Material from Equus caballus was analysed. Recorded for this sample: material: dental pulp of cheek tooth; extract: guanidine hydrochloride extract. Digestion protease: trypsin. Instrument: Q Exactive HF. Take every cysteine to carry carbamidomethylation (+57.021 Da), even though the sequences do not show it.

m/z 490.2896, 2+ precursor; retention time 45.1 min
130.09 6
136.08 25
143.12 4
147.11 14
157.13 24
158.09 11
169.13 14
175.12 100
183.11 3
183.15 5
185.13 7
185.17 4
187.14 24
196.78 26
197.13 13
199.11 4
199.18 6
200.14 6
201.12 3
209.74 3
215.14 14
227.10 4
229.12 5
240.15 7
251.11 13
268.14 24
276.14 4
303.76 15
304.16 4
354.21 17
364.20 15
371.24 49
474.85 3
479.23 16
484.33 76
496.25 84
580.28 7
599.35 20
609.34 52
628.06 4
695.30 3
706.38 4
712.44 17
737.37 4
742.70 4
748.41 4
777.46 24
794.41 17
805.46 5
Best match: (pyro)-QRLDLPVR (high, 99%)
Molecular formula: C43H74N14O12; Monoisotopic mass: 978.5611 Da; Intensity explained: 70%; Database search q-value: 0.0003
Peaks accounted for:
y1	175.12
y3	371.24
y4	484.33
y5	599.35
y6	712.44
b2	268.14
b4	496.25
b5	609.34
b6	706.38
b7	805.46
y1-NH3	158.09
y3-NH3	354.21
b2-NH3	251.11
b3-NH3	364.20
b4-NH3	479.23
a2	240.15
a7	777.46
internal-PV-CO	169.13
internal-PV	197.13
internal-LD-CO	201.12
internal-LD	229.12